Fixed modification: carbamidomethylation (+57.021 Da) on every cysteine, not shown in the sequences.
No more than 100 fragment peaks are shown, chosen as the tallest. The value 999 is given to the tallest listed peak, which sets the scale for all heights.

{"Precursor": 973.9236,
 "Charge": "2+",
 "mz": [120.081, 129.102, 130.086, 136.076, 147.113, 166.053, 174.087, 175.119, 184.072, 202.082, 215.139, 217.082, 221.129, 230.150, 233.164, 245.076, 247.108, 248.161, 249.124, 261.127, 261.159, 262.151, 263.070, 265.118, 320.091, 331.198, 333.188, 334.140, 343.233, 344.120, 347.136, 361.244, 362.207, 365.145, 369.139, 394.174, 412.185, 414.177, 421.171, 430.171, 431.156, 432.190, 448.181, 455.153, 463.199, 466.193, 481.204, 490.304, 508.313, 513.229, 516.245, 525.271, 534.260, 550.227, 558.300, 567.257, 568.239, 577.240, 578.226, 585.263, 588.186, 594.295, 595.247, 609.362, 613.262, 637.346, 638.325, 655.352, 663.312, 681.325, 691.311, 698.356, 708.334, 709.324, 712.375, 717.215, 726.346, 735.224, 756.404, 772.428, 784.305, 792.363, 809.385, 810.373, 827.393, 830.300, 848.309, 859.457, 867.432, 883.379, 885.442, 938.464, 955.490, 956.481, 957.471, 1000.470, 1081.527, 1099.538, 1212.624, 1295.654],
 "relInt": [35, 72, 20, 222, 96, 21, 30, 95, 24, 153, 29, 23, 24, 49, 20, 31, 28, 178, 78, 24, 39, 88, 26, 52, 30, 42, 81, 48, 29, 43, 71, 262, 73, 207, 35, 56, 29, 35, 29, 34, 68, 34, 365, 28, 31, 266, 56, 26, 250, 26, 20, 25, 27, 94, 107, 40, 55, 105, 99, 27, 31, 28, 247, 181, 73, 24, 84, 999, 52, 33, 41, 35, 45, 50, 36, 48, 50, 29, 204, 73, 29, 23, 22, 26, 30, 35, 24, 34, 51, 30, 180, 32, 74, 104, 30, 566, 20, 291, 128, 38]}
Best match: DEGGGGDM[Oxidation]LVDETPPQASR [99%]
Modified residues: oxidation on M8 | Chemical formula: C77H123N23O34S | Intensity explained: 39% | Backbone bonds with an ion: 12 of 18 | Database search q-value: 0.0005 | Protein: Protein mahjong (LOC118278579, A0A9R0E6Q5) | Location: 234-252 | Taxon: Spodoptera frugiperda | Observed mass: 1945.833 Da | Residues the ladder does not order: D1-E2, G3-D7, P15-Q16
Interpreted peaks: 175.119 is y1, 262.151 is y2, 333.188 is y3, 558.300 is y5, 655.352 is y6, 756.404 is y7, 885.442 is y8, 1000.470 is y9, 1099.538 is y10, 1212.624 is y11, 245.076 is b2, 588.186 is b7, 735.224 is b8, 848.309 is b9, 637.346 is y6-H2O, 638.325 is y6-NH3, 867.432 is y8-H2O, 1081.527 is y10-H2O, 1295.654 is y12-CH4SO, 455.153 is b6-H2O, 717.215 is b8-H2O, 830.300 is b9-H2O, 883.379 is b10-CH4SO, 217.082 is a2, 320.091 is int(GDM[Oxidation])

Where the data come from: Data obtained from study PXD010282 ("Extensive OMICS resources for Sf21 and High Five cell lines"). Organisms in this study: Spodoptera frugiperda and Trichoplusia ni. Digestion of the proteins employed trypsin. Where isotope peaks gave a fragment's charge, it was converted to its singly charged m/z.